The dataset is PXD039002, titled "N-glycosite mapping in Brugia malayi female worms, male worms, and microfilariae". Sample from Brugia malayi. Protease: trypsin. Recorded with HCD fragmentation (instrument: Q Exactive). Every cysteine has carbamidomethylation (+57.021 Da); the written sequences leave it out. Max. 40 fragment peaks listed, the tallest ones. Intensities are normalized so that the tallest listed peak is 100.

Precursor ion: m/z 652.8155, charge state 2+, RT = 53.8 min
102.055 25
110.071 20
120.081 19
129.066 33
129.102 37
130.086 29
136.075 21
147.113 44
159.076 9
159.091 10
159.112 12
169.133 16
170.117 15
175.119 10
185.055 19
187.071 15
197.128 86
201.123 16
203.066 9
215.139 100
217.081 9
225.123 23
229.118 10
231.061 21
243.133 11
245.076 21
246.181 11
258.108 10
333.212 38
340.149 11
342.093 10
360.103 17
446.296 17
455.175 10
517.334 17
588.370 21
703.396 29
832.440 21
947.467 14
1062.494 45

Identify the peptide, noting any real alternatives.
1) EIDDEDAALSVK - 99%

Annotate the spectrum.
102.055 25 a1
110.071 20 ?
120.081 19 ?
129.066 33 ?
129.102 37 y1-H2O
130.086 29 y1-NH3
136.075 21 ?
147.113 44 y1
159.076 9 int. DA-CO
159.091 10 ?
159.112 12 ?
169.133 16 ?
170.117 15 ?
175.119 10 ?
185.055 19 ?
187.071 15 int. DA
197.128 86 ?
201.123 16 int. LS
203.066 9 int. DD-CO
215.139 100 a2
217.081 9 int. DE-CO
225.123 23 b2-H2O
229.118 10 int. ID
231.061 21 int. DD
243.133 11 b2
245.076 21 int. DE
246.181 11 y2
258.108 10 int. DAA
333.212 38 y3
340.149 11 b3-H2O
342.093 10 int. DDE-H2O
360.103 17 int. DDE
446.296 17 y4
455.175 10 b4-H2O
517.334 17 y5
588.370 21 y6
703.396 29 y7
832.440 21 y8
947.467 14 y9
1062.494 45 y10

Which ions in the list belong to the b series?
b2.

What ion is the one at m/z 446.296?
Peak m/z 446.296 -> y4: the last 4 residues (LSVK), charge 1+.

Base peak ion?
The peak at m/z 215.139 comes from a2, that is, the first 2 residues (EI), charge 1+, minus CO.